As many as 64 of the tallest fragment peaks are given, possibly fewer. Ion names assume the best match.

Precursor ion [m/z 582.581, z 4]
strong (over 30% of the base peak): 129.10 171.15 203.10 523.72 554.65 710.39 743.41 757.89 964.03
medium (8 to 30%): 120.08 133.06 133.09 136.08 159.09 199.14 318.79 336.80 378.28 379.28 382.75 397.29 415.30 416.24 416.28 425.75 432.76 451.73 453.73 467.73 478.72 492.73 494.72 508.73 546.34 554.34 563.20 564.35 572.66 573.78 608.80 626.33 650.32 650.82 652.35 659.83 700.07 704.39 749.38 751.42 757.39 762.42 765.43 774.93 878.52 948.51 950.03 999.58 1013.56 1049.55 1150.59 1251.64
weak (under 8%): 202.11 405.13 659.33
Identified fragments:
- y2 +PS, 203.10
- y10, 1150.59
- y11 +T, 1251.64
- y11++, 626.33
- y14++ +AII, 774.93
- y19+++, 710.39
- y20+++ +V, 743.41
- b2 +VV, 199.14
- b5 +ARQ, 554.34
- b8++ +PQA, 425.75
- b7-NH3, 762.42
- a2, 171.15
- immonium Y, 136.08
- immonium W, 159.09
First choice: VVARQPQAIITWYKRGGSLPS
Estimated confidence: high, 90%
Intensity explained: 36%; Cleavages seen: 8 of 20; From protein: Basement membrane-specific heparan sulfate proteoglycan core protein (HSPG2, P98160); Position in protein: 2652-2672; Taxon: Homo sapiens

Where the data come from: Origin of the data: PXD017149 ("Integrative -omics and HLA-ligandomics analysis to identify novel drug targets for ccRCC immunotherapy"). In terms of species, the sample is from Homo sapiens. Sample conditions: material: tumor tissue; clinical group: clear cell renal cell carcinoma; extract: HLA class II peptides (Tü39 and L243 immunoprecipitation). No protease was added before measurement. Fragmentation: HCD; instrument: LTQ Orbitrap.